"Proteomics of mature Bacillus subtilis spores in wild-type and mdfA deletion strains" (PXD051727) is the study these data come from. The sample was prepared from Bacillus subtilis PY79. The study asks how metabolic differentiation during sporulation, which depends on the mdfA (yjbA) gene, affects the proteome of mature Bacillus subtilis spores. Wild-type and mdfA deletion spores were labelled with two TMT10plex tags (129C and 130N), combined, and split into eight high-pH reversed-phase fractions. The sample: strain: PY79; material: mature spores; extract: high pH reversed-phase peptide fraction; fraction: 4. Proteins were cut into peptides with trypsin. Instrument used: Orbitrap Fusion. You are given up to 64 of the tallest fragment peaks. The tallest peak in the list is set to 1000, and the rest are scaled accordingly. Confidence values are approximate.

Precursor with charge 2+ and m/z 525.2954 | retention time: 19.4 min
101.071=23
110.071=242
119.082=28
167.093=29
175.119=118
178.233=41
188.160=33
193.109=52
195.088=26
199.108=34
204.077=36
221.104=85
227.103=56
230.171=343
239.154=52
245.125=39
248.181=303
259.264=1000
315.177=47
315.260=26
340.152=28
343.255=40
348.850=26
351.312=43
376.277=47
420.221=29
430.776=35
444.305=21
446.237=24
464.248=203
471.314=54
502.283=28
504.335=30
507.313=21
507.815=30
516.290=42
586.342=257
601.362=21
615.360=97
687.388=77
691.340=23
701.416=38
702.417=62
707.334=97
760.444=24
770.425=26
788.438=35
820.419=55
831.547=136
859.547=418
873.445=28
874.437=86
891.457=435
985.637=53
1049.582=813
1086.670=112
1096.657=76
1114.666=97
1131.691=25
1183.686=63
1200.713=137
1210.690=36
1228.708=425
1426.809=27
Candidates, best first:
* [TMT6plex]-LGADTTSR	probable
Theoretical neutral mass: 1048.5716 Da
Precursor mass error: +4.4 ppm
Matched intensity: 31%
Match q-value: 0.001
Precursor neutral mass: 1048.576 Da
Peptide ends: one end was not made by the enzyme
Order not shown by the fragments: G2-A3
Fragment matches: y1 (175.119), intact tag (230.171), y2-NH3 (245.125), a1 (315.260), b1 (343.255), y4-H2O (446.237), y4 (464.248), b3 (471.314), p-H2O(2+) (516.290), b4 (586.342), b5 (687.388), y7 (707.334), a6 (760.444), b6-H2O (770.425), b6 (788.438), p (1049.582)